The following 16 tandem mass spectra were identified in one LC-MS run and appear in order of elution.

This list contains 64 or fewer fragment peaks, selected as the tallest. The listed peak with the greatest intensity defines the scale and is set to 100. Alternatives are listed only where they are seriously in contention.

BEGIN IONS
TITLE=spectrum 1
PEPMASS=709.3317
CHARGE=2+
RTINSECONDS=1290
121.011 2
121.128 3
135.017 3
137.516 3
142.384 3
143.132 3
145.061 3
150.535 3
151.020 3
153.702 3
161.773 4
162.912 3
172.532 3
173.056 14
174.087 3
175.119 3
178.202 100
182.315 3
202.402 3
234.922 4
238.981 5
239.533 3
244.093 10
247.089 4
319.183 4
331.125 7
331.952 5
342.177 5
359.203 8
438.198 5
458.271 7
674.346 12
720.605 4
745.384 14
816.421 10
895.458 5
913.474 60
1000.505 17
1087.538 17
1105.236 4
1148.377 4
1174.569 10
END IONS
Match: DGASSSPAASEVPSR - 99%
Formula: C56H92N18O25
Precursor mass error: +0.5 ppm
Backbone bonds with an ion: 11 of 14
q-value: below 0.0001
From protein: Ubiquitin carboxyl-terminal hydrolase MINDY-2 (Mindy2, Q6PDI6)
Marked peaks: 175.12 y1, 359.20 y3, 458.27 y4, 674.35 y6, 745.38 y7, 816.42 y8, 913.47 y9, 1000.51 y10, 1087.54 y11, 1174.57 y12, 173.06 b2, 244.09 b3, 331.13 b4, 342.18 y3-17, 895.46 y9-18, 145.06 a2

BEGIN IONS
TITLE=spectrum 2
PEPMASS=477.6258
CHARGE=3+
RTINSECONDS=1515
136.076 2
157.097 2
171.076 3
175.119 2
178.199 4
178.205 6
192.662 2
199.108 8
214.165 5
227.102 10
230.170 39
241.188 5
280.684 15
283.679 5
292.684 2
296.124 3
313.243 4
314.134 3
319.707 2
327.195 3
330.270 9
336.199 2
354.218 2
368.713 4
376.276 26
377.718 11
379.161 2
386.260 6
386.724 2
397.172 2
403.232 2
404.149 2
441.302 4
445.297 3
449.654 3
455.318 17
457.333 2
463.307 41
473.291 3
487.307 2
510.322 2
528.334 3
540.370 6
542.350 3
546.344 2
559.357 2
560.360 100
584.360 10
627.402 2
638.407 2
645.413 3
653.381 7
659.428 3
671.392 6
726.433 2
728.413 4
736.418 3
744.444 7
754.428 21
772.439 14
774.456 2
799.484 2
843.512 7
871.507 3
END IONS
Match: K(tmt)PESTVPSK(tmt) - 95%
Formula: C58[13C]8H113N13[15N]2O19
Precursor mass error: +0.7 ppm
Backbone bonds with an ion: 7 of 8
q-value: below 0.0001
From protein: Intracellular hyaluronan-binding protein 4 (Habp4, Q9JKS5)
Marked peaks: 376.28 y1, 463.31 y2, 560.36 y3, 280.68 y3^2, 659.43 y4, 455.32 b2, 584.36 b3, 292.68 b3^2, 671.39 b4, 336.20 b4^2, 772.44 b5, 386.72 b5^2, 871.51 b6, 445.30 y2-18, 542.35 y3-18, 283.68 b3-18^2, 653.38 b4-18, 327.20 b4-18^2, 754.43 b5-18, 377.72 b5-18^2, 330.27 a1, 744.44 a5, 843.51 a6, 199.11 PE-28 internal, 227.10 PE internal, 296.12 PES-18 internal, 314.13 PES internal, 230.17 intact tag

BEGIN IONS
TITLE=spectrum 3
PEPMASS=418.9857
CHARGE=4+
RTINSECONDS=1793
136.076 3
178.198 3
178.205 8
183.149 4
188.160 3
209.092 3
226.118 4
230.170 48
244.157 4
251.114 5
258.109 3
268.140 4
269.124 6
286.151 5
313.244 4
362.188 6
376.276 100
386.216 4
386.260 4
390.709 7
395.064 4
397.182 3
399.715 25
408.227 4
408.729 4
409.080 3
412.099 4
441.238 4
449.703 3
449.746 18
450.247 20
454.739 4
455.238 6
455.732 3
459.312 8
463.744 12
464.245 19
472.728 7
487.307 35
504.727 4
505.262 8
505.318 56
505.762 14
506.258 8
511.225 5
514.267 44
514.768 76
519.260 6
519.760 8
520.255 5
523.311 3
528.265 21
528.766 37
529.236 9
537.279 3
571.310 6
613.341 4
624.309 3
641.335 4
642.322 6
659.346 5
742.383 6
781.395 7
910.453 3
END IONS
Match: ERENLRQEIEK(tmt) - 99%
Formula: C67[13C]4H122N21[15N]O24
Precursor mass error: +1.8 ppm
Backbone bonds with an ion: 8 of 10
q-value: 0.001
From protein: Desmoplakin (Dsp, E9Q557)
Marked peaks: 376.28 y1, 505.32 y2, 286.15 b2, 529.24 b4, 642.32 b5, 399.72 b6^2, 463.74 b7^2, 528.27 b8^2, 487.31 y2-18, 244.16 y2-18^2, 268.14 b2-18, 269.12 b2-17, 397.18 b3-18, 511.23 b4-18, 624.31 b5-18, 781.40 b6-17, 390.71 b6-18^2, 454.74 b7-18^2, 519.26 b8-18^2, 258.11 QE internal, 230.17 intact tag, 519.76 b8-18^2 13C

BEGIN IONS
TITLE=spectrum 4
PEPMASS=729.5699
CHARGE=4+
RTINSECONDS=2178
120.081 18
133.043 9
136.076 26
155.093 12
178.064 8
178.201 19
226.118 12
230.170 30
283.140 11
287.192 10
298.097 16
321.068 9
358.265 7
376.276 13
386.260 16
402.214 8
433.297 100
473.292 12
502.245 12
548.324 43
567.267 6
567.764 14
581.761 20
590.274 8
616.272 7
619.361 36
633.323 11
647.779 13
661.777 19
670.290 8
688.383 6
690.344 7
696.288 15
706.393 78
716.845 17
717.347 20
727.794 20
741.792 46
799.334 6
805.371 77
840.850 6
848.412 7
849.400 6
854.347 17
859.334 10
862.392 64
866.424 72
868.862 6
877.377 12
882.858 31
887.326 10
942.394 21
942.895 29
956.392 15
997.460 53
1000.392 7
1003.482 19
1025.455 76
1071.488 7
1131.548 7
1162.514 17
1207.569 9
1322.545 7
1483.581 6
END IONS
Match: (tmt)-GVSC(cam)GDGYHC(cam)C(cam)PQGFHC(cam)SADGK(tmt) picked at isotope +1 - 99%
Formula: C114[13C]8H182N34[15N]2O39S4
Backbone bonds with an ion: 20 of 21
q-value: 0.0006
From protein: Progranulin (Grn, P28798)
Marked peaks: 376.28 y1, 433.30 y2, 548.32 y3, 619.36 y4, 706.39 y5, 866.42 y6, 1003.48 y7, 502.25 y7^2, 1207.57 y9, 716.85 y11^2, 287.19 b1, 386.26 b2, 473.29 b3, 633.32 b4, 690.34 b5, 805.37 b6, 862.39 b7, 1025.46 b8, 1162.51 b9, 581.76 b9^2, 1322.55 b10, 661.78 b10^2, 741.79 b11^2, 854.35 b13^2, 882.86 b14^2, 956.39 b15^2, 688.38 y5-18, 848.41 y6-18, 849.40 y6-17, 567.27 y8-17^2, 358.27 a2, 997.46 a8, 226.12 PQ internal, 283.14 PQG internal, 298.10 HC(cam) internal, 321.07 C(cam)C(cam) internal, 120.08 imm(F), 133.04 imm(C(cam)), 136.08 imm(Y), 230.17 intact tag, 567.76 y8-17^2 13C, 717.35 y11^2 13C

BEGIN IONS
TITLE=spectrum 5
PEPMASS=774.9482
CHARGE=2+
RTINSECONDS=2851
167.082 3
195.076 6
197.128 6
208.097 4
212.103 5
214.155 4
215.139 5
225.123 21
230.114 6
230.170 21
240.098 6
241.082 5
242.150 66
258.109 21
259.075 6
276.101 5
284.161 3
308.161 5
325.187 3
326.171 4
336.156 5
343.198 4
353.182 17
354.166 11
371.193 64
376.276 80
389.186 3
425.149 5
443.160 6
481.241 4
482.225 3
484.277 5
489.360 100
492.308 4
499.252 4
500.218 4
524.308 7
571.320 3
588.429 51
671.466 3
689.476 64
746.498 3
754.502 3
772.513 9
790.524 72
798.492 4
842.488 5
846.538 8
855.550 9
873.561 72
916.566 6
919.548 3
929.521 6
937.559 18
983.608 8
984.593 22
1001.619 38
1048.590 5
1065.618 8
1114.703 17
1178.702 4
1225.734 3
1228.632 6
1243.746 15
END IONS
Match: IQELQM(ox)TTVLK(tmt) - 99%
Formula: C65[13C]4H122N15[15N]O21S
Precursor mass error: +1.5 ppm
Backbone bonds with an ion: 9 of 10
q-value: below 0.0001
From protein: Threonine synthase-like 2 (Thnsl2, Q80W22)
Marked peaks: 376.28 y1, 489.36 y2, 588.43 y3, 689.48 y4, 790.52 y5, 937.56 y6, 1065.62 y7, 1178.70 y8, 242.15 b2, 371.19 b3, 484.28 b4, 671.47 y4-18, 772.51 y5-18, 873.56 y6-64, 919.55 y6-18, 1001.62 y7-64, 1048.59 y7-17, 524.31 y7-18^2, 1114.70 y8-64, 1243.75 y9-64, 225.12 b2-17, 353.18 b3-18, 354.17 b3-17, 214.16 a2, 343.20 a3, 230.11 QE-28 internal, 240.10 QE-18 internal, 258.11 QE internal, 276.10 QM(ox) internal, 389.19 LQM(ox) internal, 499.25 QELQ internal, 230.17 intact tag

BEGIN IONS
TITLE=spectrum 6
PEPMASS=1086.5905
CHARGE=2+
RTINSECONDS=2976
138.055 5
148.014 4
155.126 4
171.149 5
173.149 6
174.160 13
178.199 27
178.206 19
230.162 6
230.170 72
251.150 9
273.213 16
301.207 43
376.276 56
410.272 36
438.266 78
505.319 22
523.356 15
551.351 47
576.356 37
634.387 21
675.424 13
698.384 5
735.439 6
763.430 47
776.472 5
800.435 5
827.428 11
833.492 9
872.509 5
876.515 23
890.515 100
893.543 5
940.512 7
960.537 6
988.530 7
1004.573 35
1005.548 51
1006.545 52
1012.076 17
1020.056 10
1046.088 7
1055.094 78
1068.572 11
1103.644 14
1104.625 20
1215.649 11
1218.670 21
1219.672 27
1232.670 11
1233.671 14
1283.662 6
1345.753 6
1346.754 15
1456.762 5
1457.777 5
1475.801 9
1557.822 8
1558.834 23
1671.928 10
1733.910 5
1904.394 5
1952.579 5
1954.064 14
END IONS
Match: (tmt)-AHLM(ox)EIQVN(deam)GGTVAEK(tmt) - 99%
Formula: C88[13C]8H160N22[15N]2O30S
Precursor mass error: +0.1 ppm
Backbone bonds with an ion: 15 of 15
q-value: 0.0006
From protein: Large ribosomal subunit protein uL3 (Rpl3, P27659)
Marked peaks: 376.28 y1, 505.32 y2, 576.36 y3, 675.42 y4, 776.47 y5, 833.49 y6, 890.52 y7, 1005.55 y8, 1232.67 y10, 1345.75 y11, 301.21 b1, 438.27 b2, 551.35 b3, 698.38 b4, 827.43 b5, 940.51 b6, 1068.57 b7, 872.51 y7-18, 1215.65 y10-17, 1457.78 y12-17, 634.39 b4-64, 763.43 b5-64, 876.52 b6-64, 1004.57 b7-64, 1103.64 b8-64, 1218.67 b9-64, 273.21 a1, 410.27 a2, 523.36 a3, 251.15 HL internal, 230.17 intact tag, 1006.55 y8 13C, 1219.67 b9-64 13C, 1233.67 y10 13C

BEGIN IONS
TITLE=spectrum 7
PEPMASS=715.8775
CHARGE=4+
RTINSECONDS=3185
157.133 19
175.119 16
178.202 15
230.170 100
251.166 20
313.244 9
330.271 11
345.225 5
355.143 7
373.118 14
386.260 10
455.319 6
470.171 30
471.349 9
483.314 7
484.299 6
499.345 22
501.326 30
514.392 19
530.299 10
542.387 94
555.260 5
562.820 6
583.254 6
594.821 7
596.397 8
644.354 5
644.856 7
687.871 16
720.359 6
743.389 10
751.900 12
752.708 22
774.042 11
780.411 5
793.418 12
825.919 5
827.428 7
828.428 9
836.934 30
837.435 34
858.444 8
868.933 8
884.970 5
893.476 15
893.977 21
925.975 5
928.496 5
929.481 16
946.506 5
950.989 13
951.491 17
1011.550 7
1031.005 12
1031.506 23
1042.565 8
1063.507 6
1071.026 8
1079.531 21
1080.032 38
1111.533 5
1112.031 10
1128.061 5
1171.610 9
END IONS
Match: ALK(tmt)PPC(cam)DLSM(ox)QSVEIAGTTDGIRR - 99%
Formula: C117[13C]4H207N34[15N]O40S2
Precursor mass error: +0.8 ppm
Backbone bonds with an ion: 12 of 23
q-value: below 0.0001
From protein: Long-chain-fatty-acid--CoA ligase 1 (Acsl1, P41216)
Marked peaks: 175.12 y1, 501.33 y4, 251.17 y4^2, 946.51 y9, 530.30 y10^2, 594.82 y11^2, 644.35 y12^2, 687.87 y13^2, 751.90 y14^2, 868.93 y16^2, 1111.53 y20^2, 542.39 b3, 1011.55 b7, 562.82 b8^2, 836.93 b13^2, 483.31 y4-18, 484.30 y4-17, 858.44 y8-17, 928.50 y9-18, 929.48 y9-17, 1042.57 y10-17, 1171.61 y11-17, 743.39 y14-17^2, 1079.53 y20-64^2, 828.43 b13-17^2, 157.13 a2, 514.39 a3, 355.14 PPC(cam) internal, 373.12 PC(cam)D internal, 455.32 K(tmt)P internal, 470.17 PPC(cam)D internal, 471.35 LK(tmt) internal, 583.25 PPC(cam)DL internal, 230.17 intact tag, 644.86 y12^2 13C, 837.44 b13^2 13C, 1080.03 y20-64^2 13C, 1112.03 y20^2 13C

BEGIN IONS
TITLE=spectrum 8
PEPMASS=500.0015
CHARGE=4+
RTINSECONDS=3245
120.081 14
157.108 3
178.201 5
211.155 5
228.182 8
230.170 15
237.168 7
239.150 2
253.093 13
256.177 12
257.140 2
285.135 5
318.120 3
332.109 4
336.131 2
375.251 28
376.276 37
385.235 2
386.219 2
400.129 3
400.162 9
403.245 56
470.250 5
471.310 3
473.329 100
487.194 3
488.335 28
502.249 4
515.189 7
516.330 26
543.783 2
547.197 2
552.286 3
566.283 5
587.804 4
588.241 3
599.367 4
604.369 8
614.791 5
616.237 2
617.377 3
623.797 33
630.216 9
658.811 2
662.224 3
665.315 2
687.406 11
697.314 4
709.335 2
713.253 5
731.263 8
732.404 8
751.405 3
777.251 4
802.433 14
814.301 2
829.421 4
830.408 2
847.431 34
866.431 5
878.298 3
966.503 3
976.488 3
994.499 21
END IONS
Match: RVFITDDFHDM(ox)MPK(tmt) - 99%
Formula: C86[13C]4H138N21[15N]O25S2
Precursor mass error: +1.0 ppm
Backbone bonds with an ion: 12 of 13
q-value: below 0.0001
From protein: Endoplasmin (Hsp90b1, P08113)
Marked peaks: 376.28 y1, 473.33 y2, 237.17 y2^2, 604.37 y3, 751.41 y4, 866.43 y5, 502.25 y6^2, 256.18 b2, 403.25 b3, 516.33 b4, 617.38 b5, 732.40 b6, 847.43 b7, 994.50 b8, 566.28 b9^2, 623.80 b10^2, 697.31 b11^2, 687.41 y4-64, 802.43 y5-64, 470.25 y6-64^2, 239.15 b2-17, 120.08 b2-17^2, 385.24 b3-18, 386.22 b3-17, 599.37 b5-18, 829.42 b7-18, 830.41 b7-17, 976.49 b8-18, 614.79 b10-18^2, 228.18 a2, 375.25 a3, 488.34 a4, 966.50 a8, 253.09 HD internal, 257.14 FH-28 internal, 285.14 FH internal, 332.11 TDD internal, 400.13 HDM(ox) internal, 400.16 DFH internal, 515.19 DDFH internal, 547.20 FHDM(ox) internal, 230.17 intact tag

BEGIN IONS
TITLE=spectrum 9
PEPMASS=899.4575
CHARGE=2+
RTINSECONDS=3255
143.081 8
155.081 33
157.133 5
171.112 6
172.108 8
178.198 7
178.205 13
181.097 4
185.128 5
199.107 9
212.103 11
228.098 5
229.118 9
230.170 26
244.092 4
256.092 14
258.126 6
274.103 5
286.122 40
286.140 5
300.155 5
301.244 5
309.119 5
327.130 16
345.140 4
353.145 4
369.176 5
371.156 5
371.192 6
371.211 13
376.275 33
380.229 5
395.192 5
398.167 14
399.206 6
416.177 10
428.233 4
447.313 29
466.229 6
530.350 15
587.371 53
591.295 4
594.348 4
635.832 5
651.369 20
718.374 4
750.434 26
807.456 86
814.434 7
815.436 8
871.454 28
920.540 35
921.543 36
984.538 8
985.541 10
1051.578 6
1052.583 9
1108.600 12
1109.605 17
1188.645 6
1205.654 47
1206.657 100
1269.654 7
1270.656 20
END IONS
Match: AALDGTPGMIGYGM(ox)AK(tmt) - 99%
Formula: C75[13C]4H129N18[15N]O24S2
Precursor mass error: +0.0 ppm
Backbone bonds with an ion: 10 of 15
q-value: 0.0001
From protein: Dihydropteridine reductase (Qdpr, Q8BVI4)
Marked peaks: 376.28 y1, 447.31 y2, 594.35 y3, 651.37 y4, 814.43 y5, 871.45 y6, 984.54 y7, 1269.65 y10, 143.08 b2, 371.19 b4, 530.35 y3-64, 587.37 y4-64, 750.43 y5-64, 807.46 y6-64, 920.54 y7-64, 1051.58 y8-64, 1108.60 y9-64, 1205.65 y10-64, 230.17 intact tag, 815.44 y5 13C, 921.54 y7-64 13C, 1109.61 y9-64 13C

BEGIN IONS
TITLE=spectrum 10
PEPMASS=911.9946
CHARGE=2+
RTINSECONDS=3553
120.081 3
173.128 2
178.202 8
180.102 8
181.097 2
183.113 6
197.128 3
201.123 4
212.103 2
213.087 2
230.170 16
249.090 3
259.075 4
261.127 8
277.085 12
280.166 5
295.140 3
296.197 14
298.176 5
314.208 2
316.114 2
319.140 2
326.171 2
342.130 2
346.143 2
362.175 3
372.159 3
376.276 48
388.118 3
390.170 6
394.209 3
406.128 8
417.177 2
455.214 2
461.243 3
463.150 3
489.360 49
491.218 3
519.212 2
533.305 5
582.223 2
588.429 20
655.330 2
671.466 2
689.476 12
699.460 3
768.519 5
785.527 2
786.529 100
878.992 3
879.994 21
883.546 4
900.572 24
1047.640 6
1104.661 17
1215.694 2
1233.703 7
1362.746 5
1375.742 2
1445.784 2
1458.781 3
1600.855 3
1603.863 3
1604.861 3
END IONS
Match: VTLM(ox)EEGFNPTVIK(tmt) - 99%
Formula: C79[13C]4H136N17[15N]O25S
Precursor mass error: -0.2 ppm
Backbone bonds with an ion: 12 of 13
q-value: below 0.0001
From protein: Long-chain fatty acid transport protein 2 (Slc27a2, O35488)
Marked peaks: 376.28 y1, 489.36 y2, 588.43 y3, 689.48 y4, 786.53 y5, 900.57 y6, 1047.64 y7, 1104.66 y8, 1233.70 y9, 1362.75 y10, 201.12 b2, 314.21 b3, 461.24 b4, 671.47 y4-18, 768.52 y5-18, 883.55 y6-17, 1215.69 y9-18, 1445.78 y11-64, 1604.86 y12-18, 183.11 b2-18, 296.20 b3-18, 655.33 b6-64, 173.13 a2, 879.99 p-64^2, 212.10 NP internal, 249.09 M(ox)E-28 internal, 259.08 M(ox)E-18 internal, 261.13 LM(ox) internal, 277.09 M(ox)E internal, 280.17 PTV-18 internal, 298.18 PTV internal, 316.11 EEG internal, 319.14 GFN internal, 362.18 TLM(ox) internal, 372.16 LM(ox)E-18 internal, 388.12 M(ox)EE-18 internal, 390.17 LM(ox)E internal, 406.13 M(ox)EE internal, 463.15 M(ox)EEG internal, 491.22 TLM(ox)E internal, 519.21 LM(ox)EE internal, 120.08 imm(F), 230.17 intact tag

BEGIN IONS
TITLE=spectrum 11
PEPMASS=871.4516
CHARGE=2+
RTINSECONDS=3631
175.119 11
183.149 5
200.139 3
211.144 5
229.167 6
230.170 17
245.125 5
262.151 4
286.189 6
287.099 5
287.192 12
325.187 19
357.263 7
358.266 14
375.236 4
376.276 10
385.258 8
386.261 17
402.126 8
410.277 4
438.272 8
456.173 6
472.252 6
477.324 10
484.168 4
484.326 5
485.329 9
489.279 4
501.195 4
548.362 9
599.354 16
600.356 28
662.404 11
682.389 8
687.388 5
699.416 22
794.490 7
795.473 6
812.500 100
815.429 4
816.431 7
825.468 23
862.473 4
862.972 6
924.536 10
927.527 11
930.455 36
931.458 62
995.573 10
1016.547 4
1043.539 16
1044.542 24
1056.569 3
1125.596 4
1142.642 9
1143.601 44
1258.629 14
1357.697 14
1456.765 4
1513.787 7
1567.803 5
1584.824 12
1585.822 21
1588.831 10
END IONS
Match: VDGNDVFAVYNATK(tmt) - 90%
Formula: C75[13C]4H121N18[15N]O25
Precursor mass error: +0.1 ppm
Backbone bonds with an ion: 9 of 13
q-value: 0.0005
From protein: 2-oxoisovalerate dehydrogenase subunit alpha, mitochondrial (Bckdha, P50136)
Marked peaks: 376.28 y1, 477.32 y2, 548.36 y3, 662.40 y4, 825.47 y5, 924.54 y6, 995.57 y7, 1142.64 y8, 501.20 b5, 358.27 y1-18, 484.17 b5-17, 230.17 intact tag

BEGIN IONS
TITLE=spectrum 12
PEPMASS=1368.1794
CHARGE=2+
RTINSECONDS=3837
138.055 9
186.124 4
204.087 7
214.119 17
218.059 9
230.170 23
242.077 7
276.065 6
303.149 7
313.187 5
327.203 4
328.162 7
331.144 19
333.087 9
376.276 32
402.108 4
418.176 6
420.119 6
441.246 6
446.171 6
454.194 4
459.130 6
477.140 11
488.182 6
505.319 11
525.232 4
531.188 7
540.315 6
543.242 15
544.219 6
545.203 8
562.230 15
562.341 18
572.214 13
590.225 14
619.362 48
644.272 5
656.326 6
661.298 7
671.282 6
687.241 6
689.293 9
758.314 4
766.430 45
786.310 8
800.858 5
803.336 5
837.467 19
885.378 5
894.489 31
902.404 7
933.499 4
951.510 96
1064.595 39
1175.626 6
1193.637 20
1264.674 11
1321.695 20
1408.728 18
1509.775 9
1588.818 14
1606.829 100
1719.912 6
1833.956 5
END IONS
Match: GSDC(cam)GIVNVNIPTSGAEIGGAFGGEK(tmt) - 99%
Formula: C113[13C]4H188N31[15N]O41S
Precursor mass error: +0.3 ppm
Backbone bonds with an ion: 22 of 25
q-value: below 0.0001
From protein: Alpha-aminoadipic semialdehyde dehydrogenase (Aldh7a1, Q9DBF1)
Marked peaks: 376.28 y1, 505.32 y2, 562.34 y3, 619.36 y4, 766.43 y5, 837.47 y6, 894.49 y7, 951.51 y8, 1064.60 y9, 1193.64 y10, 1264.67 y11, 1321.70 y12, 1408.73 y13, 1509.78 y14, 1606.83 y15, 1719.91 y16, 1833.96 y17, 420.12 b4, 477.14 b5, 590.23 b6, 689.29 b7, 803.34 b8, 902.40 b9, 933.50 y8-18, 1175.63 y10-18, 1588.82 y15-18, 242.08 b3-18, 402.11 b4-18, 459.13 b5-18, 572.21 b6-18, 671.28 b7-18, 786.31 b8-17, 885.38 b9-17, 562.23 a6, 661.30 a7, 186.12 VN-28 internal, 214.12 VN internal, 218.06 C(cam)G internal, 276.07 DC(cam) internal, 313.19 VNV internal, 327.20 IVN internal, 328.16 NVN internal, 331.14 C(cam)GI internal, 333.09 DC(cam)G internal, 441.25 NVNI internal, 446.17 DC(cam)GI internal, 543.24 PTSGAE internal, 230.17 intact tag

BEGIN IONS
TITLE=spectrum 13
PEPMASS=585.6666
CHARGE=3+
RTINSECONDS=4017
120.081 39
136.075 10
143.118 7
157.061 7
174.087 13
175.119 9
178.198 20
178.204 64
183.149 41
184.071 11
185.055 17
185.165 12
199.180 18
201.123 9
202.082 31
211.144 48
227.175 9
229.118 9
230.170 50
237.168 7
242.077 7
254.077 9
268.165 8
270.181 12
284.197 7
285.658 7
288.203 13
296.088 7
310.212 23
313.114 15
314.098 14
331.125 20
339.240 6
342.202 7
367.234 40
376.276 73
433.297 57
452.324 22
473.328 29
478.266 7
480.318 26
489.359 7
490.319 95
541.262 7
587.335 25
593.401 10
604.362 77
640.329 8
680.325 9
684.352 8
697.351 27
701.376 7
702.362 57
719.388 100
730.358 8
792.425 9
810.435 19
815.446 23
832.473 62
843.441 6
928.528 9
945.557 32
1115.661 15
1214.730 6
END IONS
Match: NSEPLVGIILDNGGK(tmt) - 99%
Formula: C74[13C]4H132N19[15N]O25
Precursor mass error: +0.2 ppm
Backbone bonds with an ion: 12 of 14
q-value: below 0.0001
From protein: Collagen alpha-1(XIV) chain (Col14a1, Q80X19)
Marked peaks: 376.28 y1, 433.30 y2, 490.32 y3, 604.36 y4, 719.39 y5, 832.47 y6, 945.56 y7, 1115.66 y9, 1214.73 y10, 202.08 b2, 331.13 b3, 541.26 b5, 640.33 b6, 697.35 b7, 810.44 b8, 587.34 y4-17, 701.38 y5-18, 702.36 y5-17, 815.45 y6-17, 928.53 y7-17, 184.07 b2-18, 185.06 b2-17, 313.11 b3-18, 314.10 b3-17, 680.33 b7-17, 792.43 b8-18, 174.09 a2, 183.15 PL-28 internal, 199.18 II-28 internal, 201.12 LD-28 internal, 211.14 PL internal, 227.18 II internal, 229.12 LD internal, 270.18 LVG internal, 284.20 GII internal, 310.21 PLV internal, 342.20 ILD internal, 367.23 PLVG internal, 480.32 PLVGI internal, 593.40 PLVGII internal, 230.17 intact tag

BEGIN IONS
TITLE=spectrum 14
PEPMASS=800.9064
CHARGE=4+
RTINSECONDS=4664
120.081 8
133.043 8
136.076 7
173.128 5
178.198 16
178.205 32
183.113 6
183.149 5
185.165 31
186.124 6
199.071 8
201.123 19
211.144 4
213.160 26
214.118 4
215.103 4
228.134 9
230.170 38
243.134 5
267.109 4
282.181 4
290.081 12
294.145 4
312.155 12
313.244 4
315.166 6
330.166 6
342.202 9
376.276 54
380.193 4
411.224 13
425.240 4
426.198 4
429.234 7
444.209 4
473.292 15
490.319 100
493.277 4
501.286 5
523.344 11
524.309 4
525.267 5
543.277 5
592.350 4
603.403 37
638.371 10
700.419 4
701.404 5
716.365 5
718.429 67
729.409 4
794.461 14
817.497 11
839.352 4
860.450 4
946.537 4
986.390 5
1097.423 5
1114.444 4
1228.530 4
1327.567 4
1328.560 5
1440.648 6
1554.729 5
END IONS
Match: VLESINVQM(ox)DENTLHEILC(cam)EVDLNK(tmt) - 85%
Formula: C133[13C]4H227N34[15N]O48S2
Precursor mass error: +0.7 ppm
Backbone bonds with an ion: 9 of 24
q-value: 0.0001
From protein: Glycerol-3-phosphate dehydrogenase, mitochondrial (Gpd2, Q64521)
Marked peaks: 376.28 y1, 490.32 y2, 603.40 y3, 718.43 y4, 817.50 y5, 946.54 y6, 213.16 b2, 342.20 b3, 429.23 b4, 473.29 y2-17, 700.42 y4-18, 701.40 y4-17, 411.22 b4-18, 524.31 b5-18, 185.17 a2, 173.13 SI-28 internal, 183.11 SI-18 internal, 186.12 NV-28 internal, 201.12 SI internal, 214.12 NV internal, 215.10 VD internal, 228.13 IN internal, 243.13 LE internal, 267.11 HE internal, 290.08 C(cam)E internal, 312.16 LES-18 internal, 315.17 SIN internal, 330.17 LES internal, 380.19 LHE internal, 444.21 ESIN internal, 493.28 LHEI internal, 133.04 imm(C(cam)), 230.17 intact tag

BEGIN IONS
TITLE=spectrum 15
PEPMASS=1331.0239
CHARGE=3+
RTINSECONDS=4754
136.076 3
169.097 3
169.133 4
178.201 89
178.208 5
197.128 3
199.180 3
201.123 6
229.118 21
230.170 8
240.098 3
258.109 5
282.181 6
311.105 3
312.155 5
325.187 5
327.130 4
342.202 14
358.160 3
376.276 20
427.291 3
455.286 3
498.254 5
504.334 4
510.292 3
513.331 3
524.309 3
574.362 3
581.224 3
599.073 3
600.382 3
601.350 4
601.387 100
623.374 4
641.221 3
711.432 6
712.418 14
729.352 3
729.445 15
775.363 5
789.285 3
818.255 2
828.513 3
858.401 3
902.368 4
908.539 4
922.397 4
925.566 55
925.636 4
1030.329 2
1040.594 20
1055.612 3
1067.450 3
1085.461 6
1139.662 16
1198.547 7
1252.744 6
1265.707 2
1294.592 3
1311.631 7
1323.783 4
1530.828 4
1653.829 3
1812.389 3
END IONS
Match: (tmt)-LLPALTDNYM(ox)YLIIDEDTQEAAIVDPVQPQK(tmt) - 85%
Formula: C174[13C]8H290N38[15N]2O57S
Precursor mass error: -11.4 ppm
Backbone bonds with an ion: 10 of 30
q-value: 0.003
From protein: Hydroxyacylglutathione hydrolase, mitochondrial (Hagh, Q99KB8)
Marked peaks: 376.28 y1, 504.33 y2, 601.39 y3, 729.45 y4, 828.51 y5, 925.57 y6, 1040.59 y7, 1139.66 y8, 1252.74 y9, 1323.78 y10, 711.43 y4-18, 712.42 y4-17, 908.54 y6-17, 169.10 PA internal, 169.13 PV-28 internal, 197.13 PV internal, 201.12 ID-28 internal, 229.12 ID internal, 240.10 QE-18 internal, 258.11 QE internal, 282.18 LPA internal, 311.11 YM(ox) internal, 312.16 VDP internal, 325.19 PVQ internal, 342.20 IID internal, 358.16 IDE internal, 455.29 LIID internal, 498.25 PALTD internal, 136.08 imm(Y), 230.17 intact tag

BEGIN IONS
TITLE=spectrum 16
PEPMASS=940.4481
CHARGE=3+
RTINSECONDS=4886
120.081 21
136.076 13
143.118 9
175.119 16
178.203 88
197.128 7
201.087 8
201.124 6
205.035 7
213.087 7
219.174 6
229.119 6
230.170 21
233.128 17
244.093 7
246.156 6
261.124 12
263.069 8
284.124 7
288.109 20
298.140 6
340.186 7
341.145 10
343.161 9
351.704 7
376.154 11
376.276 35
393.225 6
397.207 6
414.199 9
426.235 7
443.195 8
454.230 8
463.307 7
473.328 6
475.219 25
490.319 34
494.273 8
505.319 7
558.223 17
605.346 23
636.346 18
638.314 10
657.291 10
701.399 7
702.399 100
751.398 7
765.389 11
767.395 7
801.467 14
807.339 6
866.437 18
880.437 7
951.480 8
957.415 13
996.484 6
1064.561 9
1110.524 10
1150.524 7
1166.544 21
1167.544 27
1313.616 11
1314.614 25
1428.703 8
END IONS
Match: EALM(ox)DVMPYVDILFGNETEAATFAR - 90%
Formula: C125H191N29O41S2
Precursor mass error: +1.1 ppm
Backbone bonds with an ion: 10 of 24
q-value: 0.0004
From protein: Adenosine kinase (Adk, P55264)
Marked peaks: 175.12 y1, 246.16 y2, 393.23 y3, 494.27 y4, 636.35 y6, 765.39 y7, 866.44 y8, 1166.54 y11, 1313.62 y12, 201.09 b2, 397.21 b4-64, 443.20 b4-18, 558.22 b5-18, 657.29 b6-18, 376.15 LM(ox)D internal, 475.22 LM(ox)DV internal, 120.08 imm(F), 136.08 imm(Y), 1167.54 y11 13C

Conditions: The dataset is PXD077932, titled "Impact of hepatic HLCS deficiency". organism=Mus musculus. Experimental condition: run type: fraction series; material: liver; genotype: Hlcs floxed; time: 24 h fasted; tmt mix: eGFP-injected control and iCre-injected Hlcs liver knockout; fraction: 15. The enzyme used for digestion was trypsin. How were the spectra acquired? On Orbitrap Fusion Lumos, using HCD.